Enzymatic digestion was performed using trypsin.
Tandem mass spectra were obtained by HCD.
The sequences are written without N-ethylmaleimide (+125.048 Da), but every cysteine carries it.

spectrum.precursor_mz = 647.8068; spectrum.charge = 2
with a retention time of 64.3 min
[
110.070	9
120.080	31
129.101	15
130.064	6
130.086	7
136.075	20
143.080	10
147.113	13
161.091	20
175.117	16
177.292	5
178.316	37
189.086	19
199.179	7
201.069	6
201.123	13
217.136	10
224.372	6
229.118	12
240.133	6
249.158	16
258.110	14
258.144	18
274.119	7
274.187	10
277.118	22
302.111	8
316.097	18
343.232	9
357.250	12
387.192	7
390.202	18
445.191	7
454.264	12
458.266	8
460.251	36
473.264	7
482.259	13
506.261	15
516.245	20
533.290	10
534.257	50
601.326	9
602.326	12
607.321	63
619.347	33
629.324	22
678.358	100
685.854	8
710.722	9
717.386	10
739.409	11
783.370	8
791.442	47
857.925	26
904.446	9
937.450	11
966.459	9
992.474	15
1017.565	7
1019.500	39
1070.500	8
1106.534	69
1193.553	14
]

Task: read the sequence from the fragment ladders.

For precursor m/z 647.8068 and charge 2+: neutral mass 1293.599 Da.

The y series goes from the C-terminus, and its starting value is water plus a proton (19.018):
y1 175.117: +156.099 = R
y2 274.187: +99.070 = V
y(n) 460.251: +186.064 = a mass that would fit W, or A + D, or E + G
y(n) 607.321: +147.070 = F
y(n) 678.358: +71.037 = A
y(n) 791.442: +113.084 = L/I
y(n) 1019.500: +228.058 = C(+125.05)
y(n) 1106.534: +87.034 = S
y(n) 1193.553: +87.019 = S
Subtract the last y ion from the whole peptide (MH+): 101.05 = T

Putting the steps together: TSSCLAF<gap 186.064>VR. This is not a full sequence. L stands for leucine or isoleucine, which have the same mass.

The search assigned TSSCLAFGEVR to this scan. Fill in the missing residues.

- GE: calculated 186.064, observed 186.064
Its calculated mass is 1293.602 Da, and the precursor gives 1293.599.

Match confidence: 0.99
Annotated peaks:
y1 +R 175.117
y2 +V 274.187
y4 +GE 460.251
y5 +F 607.321
y6 +A 678.358
y7 +L 791.442
y8 +C 1019.500
y9 +S 1106.534
y10 +S 1193.553
b2 +TS 189.086
b3-18 258.110
a2 161.091
EV-28 internal 201.123
EV internal 229.118
SC internal 316.097
imm F 120.080